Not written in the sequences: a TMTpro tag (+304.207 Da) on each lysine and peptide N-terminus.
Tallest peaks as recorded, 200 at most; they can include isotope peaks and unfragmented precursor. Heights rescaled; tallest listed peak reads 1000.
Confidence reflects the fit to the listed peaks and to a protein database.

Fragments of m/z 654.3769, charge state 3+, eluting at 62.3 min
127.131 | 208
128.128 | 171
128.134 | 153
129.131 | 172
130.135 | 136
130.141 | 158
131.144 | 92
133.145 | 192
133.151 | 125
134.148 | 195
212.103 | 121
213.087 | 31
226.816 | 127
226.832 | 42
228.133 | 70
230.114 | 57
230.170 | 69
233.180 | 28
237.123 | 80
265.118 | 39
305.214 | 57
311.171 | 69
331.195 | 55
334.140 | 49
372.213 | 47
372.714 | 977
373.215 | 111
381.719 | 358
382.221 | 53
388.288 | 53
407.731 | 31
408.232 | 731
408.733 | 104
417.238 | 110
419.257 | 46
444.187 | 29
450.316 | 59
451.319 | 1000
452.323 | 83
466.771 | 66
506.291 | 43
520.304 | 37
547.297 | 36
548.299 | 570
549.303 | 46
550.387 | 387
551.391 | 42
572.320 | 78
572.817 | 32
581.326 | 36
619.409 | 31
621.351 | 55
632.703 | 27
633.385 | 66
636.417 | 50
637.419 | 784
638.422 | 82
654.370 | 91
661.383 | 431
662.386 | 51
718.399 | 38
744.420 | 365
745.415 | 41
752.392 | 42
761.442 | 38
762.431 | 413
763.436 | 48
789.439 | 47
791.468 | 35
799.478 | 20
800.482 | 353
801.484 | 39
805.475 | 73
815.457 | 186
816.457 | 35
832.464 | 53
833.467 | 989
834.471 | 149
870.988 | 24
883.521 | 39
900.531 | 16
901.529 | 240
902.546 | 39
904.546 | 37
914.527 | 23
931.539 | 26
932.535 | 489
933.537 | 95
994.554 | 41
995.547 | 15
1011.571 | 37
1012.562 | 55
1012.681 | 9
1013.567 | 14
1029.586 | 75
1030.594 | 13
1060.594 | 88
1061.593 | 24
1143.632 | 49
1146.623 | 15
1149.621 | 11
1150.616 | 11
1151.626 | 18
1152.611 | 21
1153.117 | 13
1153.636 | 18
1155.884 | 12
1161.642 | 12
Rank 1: GGEITAVQTYSVK - 99%
Mods: only the fixed ones
Elemental formula: C75[13C]14H147N17[15N]4O27
Theoretical neutral mass: 1960.1126 Da
Error: -1.9 ppm
Bond coverage: 11 of 12
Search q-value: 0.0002
Protein match: Branched-chain amino acid transport system substrate-binding protein (livJ, Q6MGQ1)
Taxon: Bdellovibrio bacteriovorus
Neutral mass: 1960.109 Da
Assigned peaks: 127.131 (reporter) | 128.128 (reporter) | 128.134 (reporter) | 129.131 (reporter) | 130.135 (reporter) | 130.141 (reporter) | 131.144 (reporter) | 133.145 (reporter) | 133.151 (reporter) | 134.148 (reporter) | 212.103 (internal QT-18) | 228.133 (internal VQ) | 230.114 (internal QT) | 237.123 (internal TY-28) | 265.118 (internal TY) | 305.214 (tag ion) | 419.257 (b2) | 451.319 (y1) | 452.323 (y1 isotope) | 506.291 (y6-18^2+) | 520.304 (a3) | 548.299 (b3) | 549.303 (b3 isotope) | 550.387 (y2) | 551.391 (y2 isotope) | 619.409 (y3-18) | 633.385 (a4) | 637.419 (y3) | 638.422 (y3 isotope) | 661.383 (b4) | 662.386 (b4 isotope) | 744.420 (b5-18) | 762.431 (b5) | 763.436 (b5 isotope) | 800.482 (y4) | 801.484 (y4 isotope) | 805.475 (a6) | 815.457 (b6-18) | 816.457 (b6-18 isotope) | 833.467 (b6) | 834.471 (b6 isotope) | 883.521 (y5-18) | 901.529 (y5) | 904.546 (a7) | 914.527 (b7-18) | 932.535 (b7) | 933.537 (b7 isotope) | 1011.571 (y6-18) | 1012.562 (y6-17) | 1013.567 (y6-17 isotope) | 1029.586 (y6) | 1030.594 (y6 isotope) | 1060.594 (b8) | 1061.593 (b8 isotope) | 1143.632 (b9-18) | 1161.642 (b9)

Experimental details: Sample: Bdellovibrio bacteriovorus HD100. Recorded for this sample: strain: HD100 and K-12 MG1655; material: cell pellet; genotype: wild type; medium: Ca/HEPES buffer. Cleaved with trypsin. Data were collected on Orbitrap Fusion Lumos.